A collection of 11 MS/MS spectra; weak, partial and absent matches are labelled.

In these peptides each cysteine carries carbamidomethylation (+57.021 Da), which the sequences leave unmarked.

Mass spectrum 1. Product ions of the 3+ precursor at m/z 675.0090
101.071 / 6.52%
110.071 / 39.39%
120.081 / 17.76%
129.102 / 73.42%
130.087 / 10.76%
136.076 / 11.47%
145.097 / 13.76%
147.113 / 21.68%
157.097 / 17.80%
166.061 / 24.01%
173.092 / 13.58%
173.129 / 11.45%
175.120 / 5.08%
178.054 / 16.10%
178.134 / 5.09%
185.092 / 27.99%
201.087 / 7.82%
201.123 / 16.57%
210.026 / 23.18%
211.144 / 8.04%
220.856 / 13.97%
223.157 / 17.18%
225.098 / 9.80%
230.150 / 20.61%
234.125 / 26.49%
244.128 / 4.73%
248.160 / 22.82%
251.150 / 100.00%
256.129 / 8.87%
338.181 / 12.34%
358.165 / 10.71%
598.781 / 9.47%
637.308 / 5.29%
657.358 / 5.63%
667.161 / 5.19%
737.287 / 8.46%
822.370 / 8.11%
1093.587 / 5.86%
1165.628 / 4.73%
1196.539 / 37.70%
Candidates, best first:
1. LHSLFTKPYNTESGAETK 0.90
PTMs: none; Bond coverage: 6 of 17; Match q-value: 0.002; Observed mass: 2022.005 Da; Order not fixed by the main ion series: L4-K7, P8-E16
Labelled peaks: 110.071 -> imm H, 120.081 -> imm F, 129.102 -> y1-H2O, 130.087 -> y1-NH3, 136.076 -> imm Y, 147.113 -> y1, 173.092 -> internal AE-CO, 173.129 -> internal SL-CO, 201.087 -> internal AE, 201.123 -> internal SL, 223.157 -> a2, 225.098 -> internal HS, 230.150 -> y2-H2O, 244.128 -> y5-H2O²⁺, 248.160 -> y2, 251.150 -> b2, 338.181 -> b3, 637.308 -> y17³⁺, 1196.539 -> y11

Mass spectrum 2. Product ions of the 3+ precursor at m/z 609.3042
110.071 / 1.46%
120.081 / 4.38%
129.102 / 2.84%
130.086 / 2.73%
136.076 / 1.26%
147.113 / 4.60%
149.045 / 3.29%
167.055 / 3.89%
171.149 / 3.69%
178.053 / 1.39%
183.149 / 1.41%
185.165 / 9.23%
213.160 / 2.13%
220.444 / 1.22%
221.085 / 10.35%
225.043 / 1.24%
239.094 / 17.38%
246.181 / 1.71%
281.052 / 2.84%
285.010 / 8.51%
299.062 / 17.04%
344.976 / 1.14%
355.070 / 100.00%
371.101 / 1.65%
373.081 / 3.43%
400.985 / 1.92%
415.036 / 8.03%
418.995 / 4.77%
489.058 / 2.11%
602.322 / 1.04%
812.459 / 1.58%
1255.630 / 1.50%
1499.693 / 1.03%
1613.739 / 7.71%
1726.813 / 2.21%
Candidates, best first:
1. VLNEDGLRYEDEFVK 0.90
PTMs: none; Bond coverage: 6 of 14; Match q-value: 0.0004; Observed mass: 1824.891 Da; Order not fixed by the main ion series: E4-D5, G6-F13
Labelled peaks: 120.081 -> imm F, 129.102 -> y1-H2O, 130.086 -> y1-NH3, 136.076 -> imm Y, 147.113 -> y1, 185.165 -> a2, 213.160 -> b2, 246.181 -> y2, 1255.630 -> y10, 1499.693 -> y12, 1613.739 -> y13, 1726.813 -> y14

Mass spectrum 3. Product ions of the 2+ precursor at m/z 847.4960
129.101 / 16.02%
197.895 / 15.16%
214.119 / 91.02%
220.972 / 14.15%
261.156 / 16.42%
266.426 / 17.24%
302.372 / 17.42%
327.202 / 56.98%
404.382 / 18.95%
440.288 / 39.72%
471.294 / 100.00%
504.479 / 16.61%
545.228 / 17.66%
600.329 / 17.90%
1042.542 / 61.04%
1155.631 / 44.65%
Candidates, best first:
1. VNLLVLGGSLGAEPLNK 0.99
PTMs: none; Bond coverage: 8 of 16; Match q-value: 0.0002; Observed mass: 1692.977 Da; Order not fixed by the main ion series: V1-N2, G7-A12, P14-L15, N16-K17
Labelled peaks: 129.101 -> y1-H2O, 214.119 -> b2, 261.156 -> y2, 327.202 -> b3, 440.288 -> b4, 471.294 -> y4, 600.329 -> y5, 1042.542 -> y11, 1155.631 -> y12

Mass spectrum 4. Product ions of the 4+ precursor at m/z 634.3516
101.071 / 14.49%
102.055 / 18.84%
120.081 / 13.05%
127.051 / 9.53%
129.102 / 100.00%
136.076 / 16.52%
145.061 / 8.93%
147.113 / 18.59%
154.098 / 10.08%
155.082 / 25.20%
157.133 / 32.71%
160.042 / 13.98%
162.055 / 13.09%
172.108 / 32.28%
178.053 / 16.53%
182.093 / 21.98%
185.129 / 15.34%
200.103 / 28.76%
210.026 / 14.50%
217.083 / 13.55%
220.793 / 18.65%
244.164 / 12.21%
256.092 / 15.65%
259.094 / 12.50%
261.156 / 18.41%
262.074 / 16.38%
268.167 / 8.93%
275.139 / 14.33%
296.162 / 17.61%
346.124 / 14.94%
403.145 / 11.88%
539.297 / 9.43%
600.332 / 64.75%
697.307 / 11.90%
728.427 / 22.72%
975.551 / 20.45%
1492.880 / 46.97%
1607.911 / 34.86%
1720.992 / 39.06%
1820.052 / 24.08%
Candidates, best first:
1. QAIGSEEVIDVRPADLIKPELNK 0.90
PTMs: none; Bond coverage: 9 of 22; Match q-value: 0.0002; Observed mass: 2533.377 Da; Order not fixed by the main ion series: Q1-A2, I3-E7, V11-I17, P19-L21
Labelled peaks: 101.071 -> a1, 102.055 -> imm E, 127.051 -> internal GS-H2O, 129.102 -> y1-H2O, 145.061 -> internal GS, 147.113 -> y1, 157.133 -> internal AI-CO, 172.108 -> a2, 182.093 -> b2-H2O, 185.129 -> internal AI, 200.103 -> b2, 217.083 -> internal SE, 259.094 -> internal EE, 261.156 -> y2, 296.162 -> b3-NH3, 346.124 -> internal SEE, 403.145 -> internal GSEE, 600.332 -> y5, 697.307 -> b7-H2O, 728.427 -> y6, 1492.880 -> y13, 1607.911 -> y14, 1720.992 -> y15, 1820.052 -> y16

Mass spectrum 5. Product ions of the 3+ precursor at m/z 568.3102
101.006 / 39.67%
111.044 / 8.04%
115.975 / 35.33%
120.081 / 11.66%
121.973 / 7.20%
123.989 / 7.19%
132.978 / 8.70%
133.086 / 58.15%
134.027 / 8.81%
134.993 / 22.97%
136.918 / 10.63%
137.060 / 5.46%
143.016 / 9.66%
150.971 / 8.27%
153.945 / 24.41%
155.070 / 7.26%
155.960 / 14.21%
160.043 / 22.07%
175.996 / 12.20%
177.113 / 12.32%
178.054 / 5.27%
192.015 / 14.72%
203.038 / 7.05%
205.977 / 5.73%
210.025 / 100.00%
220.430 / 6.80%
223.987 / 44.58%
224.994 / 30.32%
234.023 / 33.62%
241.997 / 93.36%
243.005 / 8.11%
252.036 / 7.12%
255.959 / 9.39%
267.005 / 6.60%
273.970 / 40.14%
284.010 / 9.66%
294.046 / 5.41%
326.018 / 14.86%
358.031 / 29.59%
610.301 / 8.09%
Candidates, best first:
1. LPFDHLLFTGATSVGK 0.60
Observed mass: 1701.909 Da
Labelled peaks: 120.081 -> imm F, 610.301 -> b5

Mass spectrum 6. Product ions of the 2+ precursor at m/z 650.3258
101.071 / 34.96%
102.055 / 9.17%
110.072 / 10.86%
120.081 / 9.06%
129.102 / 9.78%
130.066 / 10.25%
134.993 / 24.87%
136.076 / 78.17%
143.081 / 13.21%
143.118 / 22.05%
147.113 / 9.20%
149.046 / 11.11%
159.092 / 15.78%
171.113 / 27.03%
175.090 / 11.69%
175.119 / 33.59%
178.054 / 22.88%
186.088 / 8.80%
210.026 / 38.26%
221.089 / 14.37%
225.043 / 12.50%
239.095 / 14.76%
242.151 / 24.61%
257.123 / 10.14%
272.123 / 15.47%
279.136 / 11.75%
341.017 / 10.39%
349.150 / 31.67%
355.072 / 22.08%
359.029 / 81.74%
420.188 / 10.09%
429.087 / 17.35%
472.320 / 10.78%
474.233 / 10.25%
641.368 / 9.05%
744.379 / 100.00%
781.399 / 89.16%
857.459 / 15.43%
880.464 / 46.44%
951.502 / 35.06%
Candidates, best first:
1. YGQAVGYSWLR 0.99
PTMs: none; Bond coverage: 5 of 10; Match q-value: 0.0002; Observed mass: 1298.637 Da; Order not fixed by the main ion series: Y1-G2, G6-L10
Labelled peaks: 101.071 -> imm Q, 136.076 -> imm Y, 159.092 -> imm W, 175.119 -> y1, 221.089 -> b2, 257.123 -> internal GQA, 349.150 -> b3, 420.188 -> b4, 781.399 -> y6, 880.464 -> y7, 951.502 -> y8

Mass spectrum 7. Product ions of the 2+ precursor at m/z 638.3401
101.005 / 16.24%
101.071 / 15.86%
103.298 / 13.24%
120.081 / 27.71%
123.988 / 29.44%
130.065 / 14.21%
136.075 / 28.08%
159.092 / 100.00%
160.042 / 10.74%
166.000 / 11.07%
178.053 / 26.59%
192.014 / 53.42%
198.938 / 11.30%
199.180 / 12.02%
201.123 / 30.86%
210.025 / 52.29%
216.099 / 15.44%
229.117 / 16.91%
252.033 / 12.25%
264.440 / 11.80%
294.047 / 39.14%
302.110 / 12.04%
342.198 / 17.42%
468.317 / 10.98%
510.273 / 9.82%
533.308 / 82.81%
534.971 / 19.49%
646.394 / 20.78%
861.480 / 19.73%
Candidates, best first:
1. LDWSQIPAFAK 0.90
PTMs: none; Bond coverage: 4 of 10; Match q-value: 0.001; Observed mass: 1274.666 Da; Order not fixed by the main ion series: L1-D2, S4-Q5, P7-K11
Labelled peaks: 101.071 -> imm Q, 120.081 -> imm F, 159.092 -> imm W, 201.123 -> a2, 216.099 -> internal SQ, 229.117 -> b2, 533.308 -> y5, 646.394 -> y6, 861.480 -> y8

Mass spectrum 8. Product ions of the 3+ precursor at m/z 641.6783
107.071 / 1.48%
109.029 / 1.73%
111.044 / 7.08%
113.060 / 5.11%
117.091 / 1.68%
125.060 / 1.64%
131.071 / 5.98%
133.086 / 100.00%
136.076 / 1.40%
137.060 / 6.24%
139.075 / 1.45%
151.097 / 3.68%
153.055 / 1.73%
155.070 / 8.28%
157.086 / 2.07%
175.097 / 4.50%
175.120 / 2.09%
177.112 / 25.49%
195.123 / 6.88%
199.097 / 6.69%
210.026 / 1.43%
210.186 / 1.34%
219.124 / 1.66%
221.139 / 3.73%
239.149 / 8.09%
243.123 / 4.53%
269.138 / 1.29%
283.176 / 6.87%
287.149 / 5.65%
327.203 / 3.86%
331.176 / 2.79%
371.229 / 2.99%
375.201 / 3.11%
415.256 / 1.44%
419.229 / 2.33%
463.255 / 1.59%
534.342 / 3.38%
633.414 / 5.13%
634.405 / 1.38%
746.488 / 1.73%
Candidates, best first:
1. LPDNSTPYTSTIVFLVR 0.90
PTMs: none; Bond coverage: 4 of 16; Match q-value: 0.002; Observed mass: 1922.013 Da; Order not fixed by the main ion series: L1-T11, F14-V16
Labelled peaks: 136.076 -> imm Y, 175.120 -> y1, 534.342 -> y4, 633.414 -> y5, 746.488 -> y6

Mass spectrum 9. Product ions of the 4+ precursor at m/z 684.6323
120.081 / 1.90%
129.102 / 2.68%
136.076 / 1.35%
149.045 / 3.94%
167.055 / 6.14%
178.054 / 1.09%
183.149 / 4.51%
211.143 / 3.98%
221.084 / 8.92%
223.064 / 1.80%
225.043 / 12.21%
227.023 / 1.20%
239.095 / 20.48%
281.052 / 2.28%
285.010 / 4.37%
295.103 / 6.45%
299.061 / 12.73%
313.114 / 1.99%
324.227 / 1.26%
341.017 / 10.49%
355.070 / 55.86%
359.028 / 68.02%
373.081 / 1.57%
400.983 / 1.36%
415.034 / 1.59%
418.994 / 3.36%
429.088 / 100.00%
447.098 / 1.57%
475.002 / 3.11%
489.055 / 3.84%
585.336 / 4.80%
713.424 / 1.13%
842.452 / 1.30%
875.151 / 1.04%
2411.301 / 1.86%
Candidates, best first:
1. LPILVDQGERDDFLAVQLKPEALR 0.60
Observed mass: 2734.500 Da
Labelled peaks: 120.081 -> imm F, 183.149 -> a2, 211.143 -> b2, 324.227 -> b3, 585.336 -> y5, 713.424 -> y6, 842.452 -> y22³⁺

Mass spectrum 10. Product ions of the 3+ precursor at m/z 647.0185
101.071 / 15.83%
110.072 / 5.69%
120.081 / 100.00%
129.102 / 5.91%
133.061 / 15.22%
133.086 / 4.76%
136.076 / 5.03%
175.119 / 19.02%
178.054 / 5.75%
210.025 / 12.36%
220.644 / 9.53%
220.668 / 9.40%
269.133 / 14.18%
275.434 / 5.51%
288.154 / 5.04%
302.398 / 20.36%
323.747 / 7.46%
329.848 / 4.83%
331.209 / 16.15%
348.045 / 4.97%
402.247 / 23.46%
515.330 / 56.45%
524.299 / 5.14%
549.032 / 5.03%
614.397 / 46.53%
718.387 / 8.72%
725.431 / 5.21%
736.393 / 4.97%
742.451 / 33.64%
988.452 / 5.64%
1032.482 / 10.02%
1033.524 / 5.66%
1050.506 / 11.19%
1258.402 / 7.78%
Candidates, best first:
1. ETALHLAEQGFQVIAGVR 0.90
PTMs: none; Bond coverage: 8 of 17; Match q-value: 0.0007; Observed mass: 1938.034 Da; Order not fixed by the main ion series: E1-A7, E8-G10, G16-V17
Labelled peaks: 101.071 -> imm Q, 110.072 -> imm H, 120.081 -> imm F, 175.119 -> y1, 331.209 -> y3, 402.247 -> y4, 515.330 -> y5, 614.397 -> y6, 718.387 -> b7-H2O, 725.431 -> y7-NH3, 736.393 -> b7, 742.451 -> y7, 1050.506 -> b10

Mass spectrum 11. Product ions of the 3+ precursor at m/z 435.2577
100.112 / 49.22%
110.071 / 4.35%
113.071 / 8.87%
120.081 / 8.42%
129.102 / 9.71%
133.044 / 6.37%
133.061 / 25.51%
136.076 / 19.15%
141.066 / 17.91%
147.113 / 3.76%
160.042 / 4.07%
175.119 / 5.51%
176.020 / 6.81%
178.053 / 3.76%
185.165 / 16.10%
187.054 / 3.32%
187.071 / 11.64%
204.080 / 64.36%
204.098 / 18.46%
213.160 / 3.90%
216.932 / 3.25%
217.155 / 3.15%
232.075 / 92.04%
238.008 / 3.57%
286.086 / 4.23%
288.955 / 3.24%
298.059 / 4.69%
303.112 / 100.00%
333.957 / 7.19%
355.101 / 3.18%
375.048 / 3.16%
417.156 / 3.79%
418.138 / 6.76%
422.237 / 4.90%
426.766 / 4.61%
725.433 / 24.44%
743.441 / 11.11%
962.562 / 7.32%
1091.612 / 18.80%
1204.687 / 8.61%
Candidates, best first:
1. VLEALRPHAAAR 0.90
PTMs: none; Bond coverage: 4 of 11; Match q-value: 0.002; Observed mass: 1302.751 Da; Order not fixed by the main ion series: A4-A11
Labelled peaks: 110.071 -> imm H, 175.119 -> y1, 185.165 -> a2, 213.160 -> b2, 962.562 -> y9, 1091.612 -> y10, 1204.687 -> y11

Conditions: Proteolysis was carried out with trypsin. Measured on Orbitrap Fusion. Fragments with a clear isotope pattern were recalculated as singly charged ions.